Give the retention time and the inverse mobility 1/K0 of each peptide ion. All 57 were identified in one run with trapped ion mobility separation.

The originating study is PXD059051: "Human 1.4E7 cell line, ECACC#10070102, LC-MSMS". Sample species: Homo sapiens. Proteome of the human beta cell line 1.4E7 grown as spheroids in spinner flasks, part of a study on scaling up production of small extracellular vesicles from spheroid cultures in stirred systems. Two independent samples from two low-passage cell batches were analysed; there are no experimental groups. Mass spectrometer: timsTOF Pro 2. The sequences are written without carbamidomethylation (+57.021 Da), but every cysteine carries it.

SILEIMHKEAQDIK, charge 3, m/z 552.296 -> 1/K0 0.819, RT 31.0 min
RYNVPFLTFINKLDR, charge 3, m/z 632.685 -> 1/K0 0.891, RT 39.7 min
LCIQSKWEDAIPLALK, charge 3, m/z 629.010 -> 1/K0 0.901, RT 37.7 min
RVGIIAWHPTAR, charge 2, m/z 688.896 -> 1/K0 0.957, RT 20.3 min
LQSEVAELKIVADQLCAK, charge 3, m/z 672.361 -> 1/K0 0.955, RT 37.1 min
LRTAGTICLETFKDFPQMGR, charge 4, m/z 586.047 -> 1/K0 0.858, RT 33.5 min
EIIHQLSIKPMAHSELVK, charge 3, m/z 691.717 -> 1/K0 0.955, RT 23.6 min
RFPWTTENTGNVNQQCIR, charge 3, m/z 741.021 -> 1/K0 0.851, RT 25.0 min
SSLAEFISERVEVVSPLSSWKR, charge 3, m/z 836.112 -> 1/K0 1.035, RT 41.5 min
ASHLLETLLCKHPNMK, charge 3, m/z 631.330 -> 1/K0 0.839, RT 27.5 min
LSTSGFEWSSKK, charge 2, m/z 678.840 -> 1/K0 1.006, RT 20.1 min
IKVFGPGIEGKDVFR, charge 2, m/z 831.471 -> 1/K0 1.056, RT 27.0 min
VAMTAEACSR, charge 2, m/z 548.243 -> 1/K0 0.823, RT 9.0 min
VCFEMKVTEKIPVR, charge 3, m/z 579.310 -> 1/K0 0.909, RT 26.1 min
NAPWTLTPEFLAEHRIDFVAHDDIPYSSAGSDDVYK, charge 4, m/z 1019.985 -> 1/K0 1.068, RT 39.4 min
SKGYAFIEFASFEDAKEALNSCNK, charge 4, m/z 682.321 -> 1/K0 0.910, RT 36.4 min
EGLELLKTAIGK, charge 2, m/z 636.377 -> 1/K0 0.949, RT 31.7 min
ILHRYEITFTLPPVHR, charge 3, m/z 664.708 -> 1/K0 0.929, RT 30.3 min
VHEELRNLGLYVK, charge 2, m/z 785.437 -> 1/K0 1.074, RT 24.2 min
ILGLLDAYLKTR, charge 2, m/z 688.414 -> 1/K0 1.026, RT 38.4 min
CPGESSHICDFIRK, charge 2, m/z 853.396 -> 1/K0 1.087, RT 18.5 min
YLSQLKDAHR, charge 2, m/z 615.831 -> 1/K0 0.935, RT 9.6 min
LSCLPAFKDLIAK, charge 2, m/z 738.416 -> 1/K0 1.023, RT 34.7 min
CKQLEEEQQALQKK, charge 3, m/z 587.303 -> 1/K0 0.872, RT 10.6 min
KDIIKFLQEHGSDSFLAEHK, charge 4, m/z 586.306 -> 1/K0 0.832, RT 31.1 min
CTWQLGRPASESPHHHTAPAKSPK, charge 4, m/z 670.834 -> 1/K0 0.901, RT 9.0 min
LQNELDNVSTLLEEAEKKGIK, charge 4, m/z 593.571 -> 1/K0 0.841, RT 38.9 min
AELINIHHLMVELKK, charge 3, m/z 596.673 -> 1/K0 0.837, RT 32.4 min
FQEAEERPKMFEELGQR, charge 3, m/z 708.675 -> 1/K0 0.940, RT 23.4 min
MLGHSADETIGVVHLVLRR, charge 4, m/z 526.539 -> 1/K0 0.790, RT 32.3 min
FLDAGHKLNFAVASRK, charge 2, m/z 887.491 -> 1/K0 1.126, RT 21.2 min
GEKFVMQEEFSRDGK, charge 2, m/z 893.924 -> 1/K0 1.060, RT 18.8 min
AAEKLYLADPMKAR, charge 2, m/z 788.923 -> 1/K0 1.100, RT 20.3 min
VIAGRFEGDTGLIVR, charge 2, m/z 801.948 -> 1/K0 1.068, RT 26.7 min
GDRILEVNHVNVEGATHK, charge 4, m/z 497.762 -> 1/K0 0.767, RT 15.7 min
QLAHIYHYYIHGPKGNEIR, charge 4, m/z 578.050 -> 1/K0 0.872, RT 17.8 min
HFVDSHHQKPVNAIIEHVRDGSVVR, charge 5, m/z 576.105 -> 1/K0 0.861, RT 20.6 min
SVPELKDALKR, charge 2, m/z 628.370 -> 1/K0 0.928, RT 16.9 min
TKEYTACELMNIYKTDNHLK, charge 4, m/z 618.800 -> 1/K0 0.847, RT 29.2 min
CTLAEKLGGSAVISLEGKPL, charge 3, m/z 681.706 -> 1/K0 0.988, RT 35.7 min
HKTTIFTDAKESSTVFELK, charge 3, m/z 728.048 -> 1/K0 0.980, RT 25.3 min
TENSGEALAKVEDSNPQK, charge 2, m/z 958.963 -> 1/K0 1.188, RT 15.1 min
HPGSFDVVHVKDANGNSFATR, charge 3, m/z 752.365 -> 1/K0 0.964, RT 18.8 min
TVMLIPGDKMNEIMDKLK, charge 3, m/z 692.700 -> 1/K0 0.946, RT 36.3 min
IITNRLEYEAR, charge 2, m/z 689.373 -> 1/K0 0.987, RT 16.3 min
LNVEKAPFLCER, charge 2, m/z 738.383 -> 1/K0 1.001, RT 25.3 min
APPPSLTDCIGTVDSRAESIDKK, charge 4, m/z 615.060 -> 1/K0 0.837, RT 26.7 min
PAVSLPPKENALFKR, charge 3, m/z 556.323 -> 1/K0 0.843, RT 22.7 min
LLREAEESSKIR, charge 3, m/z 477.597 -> 1/K0 0.790, RT 10.1 min
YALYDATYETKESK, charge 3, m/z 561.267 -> 1/K0 0.846, RT 18.7 min
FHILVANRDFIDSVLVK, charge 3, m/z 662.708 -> 1/K0 0.865, RT 37.3 min
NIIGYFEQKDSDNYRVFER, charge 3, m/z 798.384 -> 1/K0 0.988, RT 33.0 min
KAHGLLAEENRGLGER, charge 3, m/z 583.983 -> 1/K0 0.849, RT 10.9 min
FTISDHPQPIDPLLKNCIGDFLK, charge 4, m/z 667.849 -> 1/K0 0.957, RT 39.4 min
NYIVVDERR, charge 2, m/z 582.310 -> 1/K0 0.900, RT 13.5 min
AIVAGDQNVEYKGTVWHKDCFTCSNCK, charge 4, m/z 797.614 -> 1/K0 0.959, RT 20.5 min
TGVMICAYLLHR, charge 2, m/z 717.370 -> 1/K0 1.008, RT 33.6 min